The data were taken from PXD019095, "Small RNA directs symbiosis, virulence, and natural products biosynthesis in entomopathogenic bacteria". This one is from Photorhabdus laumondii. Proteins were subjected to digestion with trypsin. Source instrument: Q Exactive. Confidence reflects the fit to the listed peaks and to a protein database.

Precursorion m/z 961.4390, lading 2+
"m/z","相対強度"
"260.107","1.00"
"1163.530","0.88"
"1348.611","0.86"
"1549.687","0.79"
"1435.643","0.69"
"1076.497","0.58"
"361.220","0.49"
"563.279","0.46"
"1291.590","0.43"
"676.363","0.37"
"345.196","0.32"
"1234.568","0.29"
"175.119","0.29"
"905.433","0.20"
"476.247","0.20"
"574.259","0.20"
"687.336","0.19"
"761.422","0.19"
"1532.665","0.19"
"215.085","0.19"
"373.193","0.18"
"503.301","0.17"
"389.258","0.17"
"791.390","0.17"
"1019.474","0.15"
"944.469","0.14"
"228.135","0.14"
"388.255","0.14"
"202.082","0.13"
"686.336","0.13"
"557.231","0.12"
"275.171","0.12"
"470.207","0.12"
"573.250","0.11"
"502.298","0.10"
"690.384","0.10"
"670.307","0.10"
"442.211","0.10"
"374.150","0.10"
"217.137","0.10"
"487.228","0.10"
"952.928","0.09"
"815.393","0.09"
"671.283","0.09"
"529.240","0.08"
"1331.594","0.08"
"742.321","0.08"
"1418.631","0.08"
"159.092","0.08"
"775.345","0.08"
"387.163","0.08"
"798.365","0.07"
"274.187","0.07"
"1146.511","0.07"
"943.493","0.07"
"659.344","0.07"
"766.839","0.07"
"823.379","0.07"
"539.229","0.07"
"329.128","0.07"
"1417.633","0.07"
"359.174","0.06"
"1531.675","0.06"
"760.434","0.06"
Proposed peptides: {"AGMINSGGASGNNDLSDSVR": "99%"}
Chemical formula: C74H124N26O32S | Monoisotopic mass: 1920.8596 Da | Mass error: +2.0 ppm | Explained intensity: 75% | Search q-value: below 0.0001 | Protein: fructose-bisphosphate aldolase (fbaB, A0A6L9JLD9) | Taxon: Photorhabdus laumondii | Measured neutral mass: 1920.863 Da
Peak labels: 175.12 = y1, 202.08 = internal NS, 228.14 = internal IN, 260.11 = b3, 274.19 = y2, 345.20 = a4, 359.17 = internal MIN, 361.22 = y3, 373.19 = b4, 470.21 = b5-NH3, 476.25 = y4, 563.28 = y5, 671.28 = b8-NH3, 676.36 = y6, 742.32 = b9-NH3, 766.84 = y16-NH3^2, 775.35 = y16^2, 791.39 = y7, 823.38 = y17-NH3^2, 905.43 = y8, 952.93 = prec-NH3^2, 1019.47 = y9, 1076.50 = y10, 1146.51 = y11-NH3, 1163.53 = y11, 1234.57 = y12, 1291.59 = y13, 1331.59 = y14-NH3, 1348.61 = y14, 1417.63 = y15-H2O, 1418.63 = y15-H2O iso1, 1435.64 = y15, 1531.68 = y16-H2O, 1532.67 = y16-NH3, 1549.69 = y16